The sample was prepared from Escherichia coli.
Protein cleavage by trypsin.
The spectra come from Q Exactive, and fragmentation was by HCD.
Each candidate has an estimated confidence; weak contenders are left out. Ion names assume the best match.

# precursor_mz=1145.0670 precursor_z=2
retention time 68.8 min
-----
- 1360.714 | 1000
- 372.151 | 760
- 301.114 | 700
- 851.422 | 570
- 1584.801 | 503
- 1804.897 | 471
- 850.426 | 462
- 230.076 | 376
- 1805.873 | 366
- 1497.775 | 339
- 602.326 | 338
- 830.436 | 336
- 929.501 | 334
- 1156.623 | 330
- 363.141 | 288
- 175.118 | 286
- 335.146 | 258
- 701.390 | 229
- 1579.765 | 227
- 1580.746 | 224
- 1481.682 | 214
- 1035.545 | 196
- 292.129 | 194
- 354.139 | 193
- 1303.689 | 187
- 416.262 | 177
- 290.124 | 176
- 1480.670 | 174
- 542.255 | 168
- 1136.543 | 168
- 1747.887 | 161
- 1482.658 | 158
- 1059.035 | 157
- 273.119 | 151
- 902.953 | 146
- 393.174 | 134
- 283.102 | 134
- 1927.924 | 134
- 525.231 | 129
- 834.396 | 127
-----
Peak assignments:
m/z 175.118: y1
m/z 416.262: y3
m/z 602.326: y5
m/z 701.390: y6
m/z 830.436: y7
m/z 929.501: y8
m/z 1156.623: y10
m/z 1303.689: y11
m/z 1360.714: y12
m/z 1497.775: y13
m/z 1584.801: y14
m/z 1747.887: y15
m/z 1804.897: y16
m/z 902.953: y16^2
m/z 1059.035: y20^2
m/z 230.076: b2
m/z 301.114: b3
m/z 372.151: b4
m/z 542.255: b6
m/z 283.102: b3-H2O
m/z 354.139: b4-H2O
m/z 273.119: a3
m/z 1136.543: precursor-NH3^2
Match: [Carbamidomethyl]-DGAALGYSHGFNIVEVGEQIR 80% / D[Carbamidomethyl]GAALGYSHGFNIVEVGEQIR 10%
These differ only in where the modification sits.